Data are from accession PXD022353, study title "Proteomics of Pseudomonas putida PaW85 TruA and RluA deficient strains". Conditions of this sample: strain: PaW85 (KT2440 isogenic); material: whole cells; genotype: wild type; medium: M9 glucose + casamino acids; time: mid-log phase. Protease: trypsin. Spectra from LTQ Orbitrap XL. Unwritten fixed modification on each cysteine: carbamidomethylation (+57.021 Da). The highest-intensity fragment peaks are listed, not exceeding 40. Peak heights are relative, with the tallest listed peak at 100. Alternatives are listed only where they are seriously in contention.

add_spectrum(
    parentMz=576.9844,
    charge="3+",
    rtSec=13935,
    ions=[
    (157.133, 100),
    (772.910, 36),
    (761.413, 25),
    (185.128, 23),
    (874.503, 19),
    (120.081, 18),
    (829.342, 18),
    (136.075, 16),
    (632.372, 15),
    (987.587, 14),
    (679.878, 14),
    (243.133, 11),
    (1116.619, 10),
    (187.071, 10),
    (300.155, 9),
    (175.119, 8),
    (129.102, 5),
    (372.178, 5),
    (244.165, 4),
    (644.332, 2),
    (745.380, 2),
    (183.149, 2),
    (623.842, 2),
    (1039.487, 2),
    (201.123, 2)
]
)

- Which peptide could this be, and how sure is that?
  AIGELEELLESLKER (prob. 99%)

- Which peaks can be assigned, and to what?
  y1: 175.119
y5: 632.372
y6: 761.413
y7: 874.503
y8: 987.587
y9: 1116.619
y11(2+): 679.878
y13(2+): 772.910
b2: 185.128
a2: 157.133
int(GE): 187.071
int(SL): 201.123
int(EL): 243.133
int(IGE): 300.155
int(ELE): 372.178

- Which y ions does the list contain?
  y1, y5, y6, y7, y8, y9, y11 and y13.